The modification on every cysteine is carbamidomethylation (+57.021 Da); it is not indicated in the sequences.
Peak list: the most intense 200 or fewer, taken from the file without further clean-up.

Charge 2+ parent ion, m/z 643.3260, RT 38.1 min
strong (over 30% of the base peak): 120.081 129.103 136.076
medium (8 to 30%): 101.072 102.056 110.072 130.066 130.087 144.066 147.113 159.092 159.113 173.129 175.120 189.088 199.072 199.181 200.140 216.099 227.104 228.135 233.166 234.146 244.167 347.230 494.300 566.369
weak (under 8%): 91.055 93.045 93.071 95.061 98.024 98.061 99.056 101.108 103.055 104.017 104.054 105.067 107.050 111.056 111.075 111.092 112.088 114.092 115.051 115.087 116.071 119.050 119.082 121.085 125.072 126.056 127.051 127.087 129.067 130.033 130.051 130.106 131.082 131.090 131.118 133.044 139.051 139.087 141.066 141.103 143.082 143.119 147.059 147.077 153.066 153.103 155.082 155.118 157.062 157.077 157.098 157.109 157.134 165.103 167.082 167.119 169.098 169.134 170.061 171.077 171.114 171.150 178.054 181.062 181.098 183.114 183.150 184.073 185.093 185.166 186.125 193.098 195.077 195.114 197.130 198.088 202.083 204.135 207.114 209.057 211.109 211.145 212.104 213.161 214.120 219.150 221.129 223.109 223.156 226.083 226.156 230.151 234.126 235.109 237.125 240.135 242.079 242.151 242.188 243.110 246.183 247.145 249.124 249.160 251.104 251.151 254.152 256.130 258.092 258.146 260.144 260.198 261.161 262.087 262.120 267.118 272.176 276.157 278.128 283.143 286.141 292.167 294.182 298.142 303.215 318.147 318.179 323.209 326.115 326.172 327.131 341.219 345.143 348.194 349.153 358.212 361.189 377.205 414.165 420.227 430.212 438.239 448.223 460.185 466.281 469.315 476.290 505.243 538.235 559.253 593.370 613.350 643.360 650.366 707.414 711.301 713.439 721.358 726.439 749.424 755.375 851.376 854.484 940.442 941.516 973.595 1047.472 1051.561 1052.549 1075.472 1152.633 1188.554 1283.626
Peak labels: 147.113 [y1 +K], 234.146 [y2 +S], 347.230 [y3 +L], 494.300 [y4 +F], 593.370 [y5 +V], 707.414 [y6 +N], 854.484 [y7 +F], 941.516 [y8 +S], 345.143 [b3 +DTQ], 129.103 [y1-H2O], 130.087 [y1-NH3], 476.290 [y4-H2O], 1051.561 [y9-H2O], 1052.549 [y9-NH3], 199.072 [b2-H2O], 327.131 [b3-H2O], 414.165 [b4-H2O], 189.088 [a2], 348.194 [internal FLS], 349.153 [internal SFN], 361.189 [internal FNV], 448.223 [internal SFNV], 101.072 [imm. Q], 101.108 [imm. K], 120.081 [imm. F], 121.085 [imm. F isotope], 131.090 [y1-NH3 isotope]
Putative peptide: DTQSFNVFLSK - very high, 99%
Modified residues: none
Chemical formula: C58H88N14O19
Calculated mass: 1284.6350 Da
Protein's organism: Plasmodium falciparum
Order not fixed by the main ion series: D1-Q3

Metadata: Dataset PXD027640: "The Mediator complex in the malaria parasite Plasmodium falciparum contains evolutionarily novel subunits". The sample under study is from Plasmodium falciparum 3D7. Co-immunoprecipitation of HA-tagged PfMed31 from P. falciparum 3D7 parasites; bound proteins analysed by LC-MS/MS on a Q Exactive. Experimental condition: strain: 3D7; genotype: PfMed31 HA-tagged; treatment: bait: PfMed31-HA. Peptides were generated by digestion with trypsin. Acquisition instrument: Q Exactive.